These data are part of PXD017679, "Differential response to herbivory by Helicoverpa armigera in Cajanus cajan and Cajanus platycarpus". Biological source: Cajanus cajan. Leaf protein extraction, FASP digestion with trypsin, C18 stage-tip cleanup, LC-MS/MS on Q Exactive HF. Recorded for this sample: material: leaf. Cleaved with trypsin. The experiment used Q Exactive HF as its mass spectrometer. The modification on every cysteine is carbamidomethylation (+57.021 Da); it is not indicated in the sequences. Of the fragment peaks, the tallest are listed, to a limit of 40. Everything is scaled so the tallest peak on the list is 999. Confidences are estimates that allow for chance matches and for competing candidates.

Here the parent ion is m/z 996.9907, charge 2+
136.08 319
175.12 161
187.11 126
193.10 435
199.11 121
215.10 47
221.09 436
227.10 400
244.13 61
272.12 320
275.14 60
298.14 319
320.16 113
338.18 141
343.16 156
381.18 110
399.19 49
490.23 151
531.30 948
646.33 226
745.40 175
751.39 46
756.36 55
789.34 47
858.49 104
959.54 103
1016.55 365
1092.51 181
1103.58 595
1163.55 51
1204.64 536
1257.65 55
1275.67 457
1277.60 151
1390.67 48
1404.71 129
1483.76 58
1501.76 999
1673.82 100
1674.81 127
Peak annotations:
- Y immonium, 136.08
- y1, 175.12
- a2, 187.11
- b2, 215.10
- y2, 338.18
- b3, 343.16
- b4, 490.23
- y8, 1092.51
- y9, 1163.55
- y10, 1277.60
- y11, 1390.67
Ranking:
- DVQFLLNAPEIYHDYR - 99%
Modifications: none | Elemental formula: C92H133N23O27 | Intensity explained: 17% | Bond coverage: 9 of 15 | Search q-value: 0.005 | Measured neutral mass: 1991.967 Da | Order not shown by the fragments: D1-V2, P9-D14